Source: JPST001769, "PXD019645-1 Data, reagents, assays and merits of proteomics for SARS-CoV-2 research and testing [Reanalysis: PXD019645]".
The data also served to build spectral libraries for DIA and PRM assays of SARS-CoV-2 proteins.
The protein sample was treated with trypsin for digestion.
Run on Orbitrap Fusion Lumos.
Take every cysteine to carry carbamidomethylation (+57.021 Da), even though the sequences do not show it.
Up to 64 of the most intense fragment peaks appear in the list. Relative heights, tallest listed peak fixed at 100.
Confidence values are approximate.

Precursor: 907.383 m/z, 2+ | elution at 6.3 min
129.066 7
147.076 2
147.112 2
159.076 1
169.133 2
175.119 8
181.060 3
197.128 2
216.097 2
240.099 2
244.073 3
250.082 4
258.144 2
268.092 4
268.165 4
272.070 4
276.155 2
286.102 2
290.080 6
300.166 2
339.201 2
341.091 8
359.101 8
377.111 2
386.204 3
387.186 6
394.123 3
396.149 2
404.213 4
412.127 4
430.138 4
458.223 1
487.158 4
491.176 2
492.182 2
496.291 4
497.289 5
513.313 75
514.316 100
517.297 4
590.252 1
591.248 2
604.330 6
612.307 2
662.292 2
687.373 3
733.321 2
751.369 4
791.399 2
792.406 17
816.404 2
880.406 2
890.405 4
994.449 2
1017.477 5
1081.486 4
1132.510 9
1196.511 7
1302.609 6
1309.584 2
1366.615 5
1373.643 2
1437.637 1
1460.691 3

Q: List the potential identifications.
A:
1. ECSAGLDSNEM(ox)SLQEK 99%

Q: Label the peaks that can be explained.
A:
* 147.112 = y1+
* 216.097 = internal SAG
* 258.144 = y2-H2O+
* 272.070 = b2-H2O+
* 276.155 = y2+
* 290.080 = b2+
* 359.101 = b3-H2O+
* 377.111 = b3+
* 386.204 = y3-H2O+
* 387.186 = y3-NH3+
* 404.213 = y3+
* 430.138 = b4-H2O+
* 458.223 = internal SLQE
* 487.158 = b5-H2O+
* 517.297 = y4+
* 604.330 = y5+
* 751.369 = y6+
* 816.404 = y7-CH4SO+
* 880.406 = y7+
* 994.449 = y8+
* 1017.477 = y9-CH4SO+
* 1081.486 = y9+
* 1132.510 = y10-CH4SO+
* 1196.511 = y10+
* 1302.609 = y12-CH4SO+
* 1309.584 = y11+
* 1366.615 = y12+
* 1373.643 = y13-CH4SO+
* 1460.691 = y14-CH4SO+